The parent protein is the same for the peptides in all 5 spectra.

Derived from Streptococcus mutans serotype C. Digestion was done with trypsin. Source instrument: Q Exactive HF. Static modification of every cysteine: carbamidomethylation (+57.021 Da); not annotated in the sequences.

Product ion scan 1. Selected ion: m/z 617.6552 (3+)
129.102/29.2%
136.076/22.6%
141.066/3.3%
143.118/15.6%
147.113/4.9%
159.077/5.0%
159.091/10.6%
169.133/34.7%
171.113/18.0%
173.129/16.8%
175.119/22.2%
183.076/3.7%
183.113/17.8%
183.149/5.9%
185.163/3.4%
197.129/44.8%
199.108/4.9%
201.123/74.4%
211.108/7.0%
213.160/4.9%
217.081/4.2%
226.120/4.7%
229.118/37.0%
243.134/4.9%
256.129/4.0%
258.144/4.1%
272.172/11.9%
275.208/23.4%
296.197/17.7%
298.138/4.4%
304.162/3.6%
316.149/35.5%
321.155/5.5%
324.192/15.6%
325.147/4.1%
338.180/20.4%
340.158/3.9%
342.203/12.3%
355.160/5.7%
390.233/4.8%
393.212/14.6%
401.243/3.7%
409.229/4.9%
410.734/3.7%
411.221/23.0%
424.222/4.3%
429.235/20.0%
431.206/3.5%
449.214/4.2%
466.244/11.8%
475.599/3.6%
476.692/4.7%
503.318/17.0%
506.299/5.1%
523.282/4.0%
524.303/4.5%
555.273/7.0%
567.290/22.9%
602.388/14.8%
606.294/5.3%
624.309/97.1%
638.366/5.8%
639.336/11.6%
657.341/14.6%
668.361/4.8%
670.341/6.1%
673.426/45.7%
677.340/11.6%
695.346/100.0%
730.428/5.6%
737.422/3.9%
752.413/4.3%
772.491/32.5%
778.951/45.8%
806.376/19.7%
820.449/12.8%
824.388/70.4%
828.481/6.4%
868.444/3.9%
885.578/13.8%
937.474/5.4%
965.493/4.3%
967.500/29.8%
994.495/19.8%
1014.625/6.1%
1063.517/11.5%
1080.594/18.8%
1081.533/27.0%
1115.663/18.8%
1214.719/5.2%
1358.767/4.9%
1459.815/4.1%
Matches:
* EVISIDISGLEAGTQYR | 0.99
Peak labels: y6 695.346; y5 624.309; a2 201.123; y7 824.388; b2 229.118; int. SID 316.149; y10 1081.533; b4-H2O 411.221; y4 567.290; immonium Y 136.076; y1 175.119; y2 338.180; b4 429.235; y9 994.495; y7-H2O 806.376; int. GL 171.113; b3-H2O 324.192; int. GL-CO 143.118; b6 657.341; b3 342.203; y3 466.244; b6-H2O 639.336; y6-H2O 677.340; y10-H2O 1063.517; b2-H2O 211.108; y2-NH3 321.155; y8 937.474; y5-H2O 606.294; int. GT 159.077; int. VI 213.160; int. LE 243.134; b5-H2O 524.303; int. SID-H2O 298.138; b7-H2O 752.413; y3-NH3 449.214; int. ISG 258.144; a4 401.243; int. VI-CO 185.163; int. GT-H2O 141.066
Probable second peptide in the scan: VPVPTGSVTELVAVLDKK (3+), giving y1 147.113; b2 197.129; y2 275.208; b3 296.197; y3 390.233; y4 503.318; y5 602.388; y6 673.426; b8 737.422; y7 772.491; y8 885.578; y9 1014.625; b11 1080.594; y10 1115.663

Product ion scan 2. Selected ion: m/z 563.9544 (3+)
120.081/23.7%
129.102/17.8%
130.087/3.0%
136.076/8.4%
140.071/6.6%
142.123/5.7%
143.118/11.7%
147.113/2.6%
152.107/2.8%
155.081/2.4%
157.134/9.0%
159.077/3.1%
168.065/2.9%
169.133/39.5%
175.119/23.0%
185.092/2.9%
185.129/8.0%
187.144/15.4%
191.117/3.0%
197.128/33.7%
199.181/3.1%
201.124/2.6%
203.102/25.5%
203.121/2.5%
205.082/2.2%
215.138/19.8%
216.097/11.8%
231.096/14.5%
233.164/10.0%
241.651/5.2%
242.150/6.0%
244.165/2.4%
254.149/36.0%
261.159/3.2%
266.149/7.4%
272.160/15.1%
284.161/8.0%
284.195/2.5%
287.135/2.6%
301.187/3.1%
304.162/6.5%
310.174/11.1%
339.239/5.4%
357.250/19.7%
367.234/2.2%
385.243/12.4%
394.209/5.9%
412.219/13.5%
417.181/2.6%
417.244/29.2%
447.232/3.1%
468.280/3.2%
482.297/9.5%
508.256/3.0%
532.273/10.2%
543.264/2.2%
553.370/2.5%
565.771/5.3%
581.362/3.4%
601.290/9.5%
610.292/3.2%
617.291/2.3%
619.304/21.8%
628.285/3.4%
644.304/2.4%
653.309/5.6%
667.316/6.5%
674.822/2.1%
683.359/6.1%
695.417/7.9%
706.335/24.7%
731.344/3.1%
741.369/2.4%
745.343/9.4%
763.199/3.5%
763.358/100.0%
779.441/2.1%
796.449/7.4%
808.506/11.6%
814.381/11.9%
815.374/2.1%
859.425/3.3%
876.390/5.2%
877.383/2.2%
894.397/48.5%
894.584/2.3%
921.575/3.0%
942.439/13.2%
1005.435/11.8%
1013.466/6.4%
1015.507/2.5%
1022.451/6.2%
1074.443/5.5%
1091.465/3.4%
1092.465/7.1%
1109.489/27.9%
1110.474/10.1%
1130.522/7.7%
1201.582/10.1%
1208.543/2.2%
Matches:
* LTGIPVSQMGSSDIER | 0.99
Peak labels: y7 763.358; y8 894.397; b3-H2O 254.149; b2-H2O 197.128; y3 417.244; y10 1109.489; y6 706.335; y1 175.119; y5 619.304; b2 215.138; a4 357.250; a2 187.144; b3 272.160; int. PVSQ 412.219; b4 385.243; int. SQ 216.097; y9-NH3 1005.435; y4 532.273; y5-H2O 601.290; b5 482.297; y7-H2O 745.343; int. PVS 284.161; b8 796.449; int. PVS-H2O 266.149; y10-NH3 1092.465; y2 304.162; y9 1022.451; y12(2+) 653.309; y8-H2O 876.390; y10-H2O 1091.465; b6 581.362; int. TG 159.077; y2-NH3 287.135; a6 553.370; a3 244.165; y12-H2O(2+) 644.304; b4-H2O 367.234; y11 1208.543

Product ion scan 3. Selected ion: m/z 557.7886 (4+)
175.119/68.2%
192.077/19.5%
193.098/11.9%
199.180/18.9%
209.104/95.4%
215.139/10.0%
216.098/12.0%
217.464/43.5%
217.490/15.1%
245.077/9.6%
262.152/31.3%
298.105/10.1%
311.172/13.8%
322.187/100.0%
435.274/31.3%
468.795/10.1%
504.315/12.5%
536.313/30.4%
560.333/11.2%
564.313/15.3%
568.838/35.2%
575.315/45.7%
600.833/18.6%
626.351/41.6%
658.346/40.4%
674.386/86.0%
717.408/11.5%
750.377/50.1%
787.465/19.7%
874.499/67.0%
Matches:
* AHLIEEGYDEAM(ox)GVRPLRR | 0.99
Peak labels: b3 322.187; b2 209.104; y1 175.119; b7 750.377; y11-CH4SO(2+) 626.351; y11(2+) 658.346; y10-CH4SO(2+) 568.838; b4 435.274; y9(2+) 536.313; y10(2+) 600.833; b5 564.313; y9-CH4SO(2+) 504.315; int. DE 245.077

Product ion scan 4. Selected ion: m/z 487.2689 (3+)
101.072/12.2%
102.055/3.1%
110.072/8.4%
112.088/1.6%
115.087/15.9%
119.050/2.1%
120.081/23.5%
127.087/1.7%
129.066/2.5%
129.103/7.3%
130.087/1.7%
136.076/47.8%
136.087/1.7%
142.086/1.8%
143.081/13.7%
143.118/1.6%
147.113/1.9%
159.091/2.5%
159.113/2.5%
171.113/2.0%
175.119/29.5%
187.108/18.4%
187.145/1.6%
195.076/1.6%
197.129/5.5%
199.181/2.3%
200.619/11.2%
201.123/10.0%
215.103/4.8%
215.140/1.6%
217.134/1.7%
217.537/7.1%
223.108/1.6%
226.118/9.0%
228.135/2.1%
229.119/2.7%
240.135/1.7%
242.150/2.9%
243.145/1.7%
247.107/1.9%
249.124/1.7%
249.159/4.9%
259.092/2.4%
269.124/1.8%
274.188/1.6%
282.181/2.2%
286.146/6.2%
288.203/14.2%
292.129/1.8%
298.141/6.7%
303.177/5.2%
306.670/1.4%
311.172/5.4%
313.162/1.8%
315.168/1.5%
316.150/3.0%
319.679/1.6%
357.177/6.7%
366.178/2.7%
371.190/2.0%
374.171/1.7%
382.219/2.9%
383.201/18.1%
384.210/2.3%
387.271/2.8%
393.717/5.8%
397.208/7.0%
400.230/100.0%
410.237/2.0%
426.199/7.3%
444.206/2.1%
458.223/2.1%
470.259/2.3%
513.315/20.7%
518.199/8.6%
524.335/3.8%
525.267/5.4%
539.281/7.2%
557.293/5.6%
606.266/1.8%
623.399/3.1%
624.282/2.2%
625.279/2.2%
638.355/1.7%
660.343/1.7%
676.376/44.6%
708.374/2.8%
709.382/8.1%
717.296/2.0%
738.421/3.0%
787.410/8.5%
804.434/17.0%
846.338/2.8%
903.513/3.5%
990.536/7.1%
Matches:
* AAVDLSVQYIPQR | 0.99
Peak labels: y3 400.230; immonium Y 136.076; y5 676.376; y1 175.119; y4 513.315; int. SV 187.108; y3-NH3 383.201; y6 804.434; a2 115.087; b2 143.081; immonium Q 101.072; y3(2+) 200.619; int. LS 201.123; int. PQ 226.118; y6-NH3 787.410; b6-H2O 539.281; y8 990.536; int. DLS-H2O 298.141; b4 357.177; b6 557.293; y2 303.177; int. VD 215.103; y7 903.513; int. DLS 316.150; b3 242.150; y3-H2O 382.219; int. DL 229.119; int. SV-CO 159.113; b5 470.259; int. VQ 228.135; int. AV 171.113; int. QY 292.129; b7-H2O 638.355; int. AV-CO 143.118; immonium R-NH3 112.088; int. SVQ 315.168

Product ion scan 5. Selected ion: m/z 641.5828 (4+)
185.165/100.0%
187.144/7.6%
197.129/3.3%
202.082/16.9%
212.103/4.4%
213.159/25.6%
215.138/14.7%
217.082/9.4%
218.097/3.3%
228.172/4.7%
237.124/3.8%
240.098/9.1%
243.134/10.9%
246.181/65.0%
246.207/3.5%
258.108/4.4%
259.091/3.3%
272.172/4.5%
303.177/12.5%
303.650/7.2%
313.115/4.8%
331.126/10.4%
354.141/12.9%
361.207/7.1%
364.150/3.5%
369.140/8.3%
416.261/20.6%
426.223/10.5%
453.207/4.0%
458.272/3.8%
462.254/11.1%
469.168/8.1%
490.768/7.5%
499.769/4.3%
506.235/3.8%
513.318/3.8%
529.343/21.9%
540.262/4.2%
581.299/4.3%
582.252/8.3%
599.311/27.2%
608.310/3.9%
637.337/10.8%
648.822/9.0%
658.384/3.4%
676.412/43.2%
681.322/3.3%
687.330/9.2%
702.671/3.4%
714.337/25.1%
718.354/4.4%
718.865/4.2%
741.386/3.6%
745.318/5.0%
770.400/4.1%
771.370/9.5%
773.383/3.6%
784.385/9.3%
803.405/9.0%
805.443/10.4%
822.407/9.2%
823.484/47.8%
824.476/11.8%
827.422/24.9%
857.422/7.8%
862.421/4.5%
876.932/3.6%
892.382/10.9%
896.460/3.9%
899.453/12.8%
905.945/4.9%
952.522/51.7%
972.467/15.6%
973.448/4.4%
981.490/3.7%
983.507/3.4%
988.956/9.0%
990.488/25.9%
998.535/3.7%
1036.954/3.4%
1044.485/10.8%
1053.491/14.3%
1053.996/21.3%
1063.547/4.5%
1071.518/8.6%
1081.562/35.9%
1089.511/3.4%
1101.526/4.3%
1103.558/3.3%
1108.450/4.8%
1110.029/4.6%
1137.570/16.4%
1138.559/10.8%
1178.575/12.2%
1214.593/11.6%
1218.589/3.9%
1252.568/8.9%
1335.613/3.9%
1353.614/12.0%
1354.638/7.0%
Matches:
* VIEQEIRDKVTDFYLDHTDVK | 0.99
Peak labels: a2 185.165; y2 246.181; b5 599.311; y8 990.488; b2 213.159; y6 714.337; y7 827.422; y9 1137.570; y8-H2O 972.467; int. DHT 354.141; y11 1353.614; y4 462.254; precursor-NH3(4+) 637.337; y19(3+) 784.385; y10 1252.568; int. DHTD 469.168; y3 361.207; y2-H2O 228.172; y12-NH3(2+) 718.354; y8-NH3 973.448; b5-H2O 581.299; int. HTDV 453.207; y11-H2O 1335.613; b19(3+) 773.383; y18(3+) 741.386; int. TDF 364.150; b8 983.507

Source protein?
ATP-dependent Clp protease ATP-binding subunit (IGS65_003420, A0AAX1K4C1).

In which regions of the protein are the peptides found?
EVISIDISGLEAGTQYR (152-168), AAVDLSVQYIPQR (290-302), LTGIPVSQMGSSDIER (391-406), AHLIEEGYDEAMGVRPLRR (646-664), VIEQEIRDKVTDFYLDHTDVK (665-685).

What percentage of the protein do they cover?
12% coverage, from 86 of 701 residues.